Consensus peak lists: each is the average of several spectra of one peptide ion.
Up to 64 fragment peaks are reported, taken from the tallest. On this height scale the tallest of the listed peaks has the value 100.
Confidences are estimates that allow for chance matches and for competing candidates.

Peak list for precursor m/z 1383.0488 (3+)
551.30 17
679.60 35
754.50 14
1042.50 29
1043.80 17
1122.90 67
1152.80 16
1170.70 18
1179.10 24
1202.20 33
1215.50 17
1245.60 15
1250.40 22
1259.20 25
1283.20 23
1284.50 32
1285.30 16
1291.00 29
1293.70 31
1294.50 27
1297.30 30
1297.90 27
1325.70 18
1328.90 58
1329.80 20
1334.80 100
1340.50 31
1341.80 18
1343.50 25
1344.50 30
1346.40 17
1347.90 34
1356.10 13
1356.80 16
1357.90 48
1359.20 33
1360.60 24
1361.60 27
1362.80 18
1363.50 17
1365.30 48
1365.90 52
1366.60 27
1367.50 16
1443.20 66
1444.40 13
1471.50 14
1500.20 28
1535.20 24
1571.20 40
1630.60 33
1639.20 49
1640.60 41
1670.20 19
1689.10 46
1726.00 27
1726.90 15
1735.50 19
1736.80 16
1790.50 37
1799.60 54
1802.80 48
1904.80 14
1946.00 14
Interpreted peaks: 551.30 = y5+, 679.60 = y7+ +GA, 1042.50 = y10+ +HLL, 1170.70 = y11+ +Q, 1122.90 = y22++, 1179.10 = y23++ +I, 1250.40 = y25++ +AA, 1293.70 = y26++ +S, 1357.90 = y27++ +E, 1443.20 = y29++ +VA, 1500.20 = y30++ +I, 1535.20 = y31++ +A, 1571.20 = y32++ +A, 1639.20 = y33++ +H, 1689.10 = y34++ +V, 1802.80 = y36++ +NL, 1202.20 = y36+++, 1946.00 = y39++ +NGD, 1297.30 = y39+++, 1361.60 = b13+, 1343.50 = b13-H2O+, 1344.50 = b13-NH3+, 1726.00 = b34-H2O++, 1630.60 = b16-H2O+ or y33-H2O++
Interpretation: EQNGDNLVHAAIVAESAAIGNAEANAFSVLQHLLGAGPHIK (very likely, 90%)
Modified residues: none
Formula: C181H288N54O58
Theoretical neutral mass: 4146.1247 Da
Share of listed intensity explained: 43%
Bond coverage: 18 of 40
Source protein: Cytochrome b-c1 complex subunit 2, mitochondrial (Uqcrc2, P32551)
Protein positions: 259-299
Organism: Rattus norvegicus
Order not shown by the fragments: E1-Q2, N3-D5, N6-L7, G20-L30, H32-L34, G35-A36, G37-K41

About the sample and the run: Organism of origin: Rattus norvegicus. Fragmented using CID. Fragment tolerance: 0.5 m/z.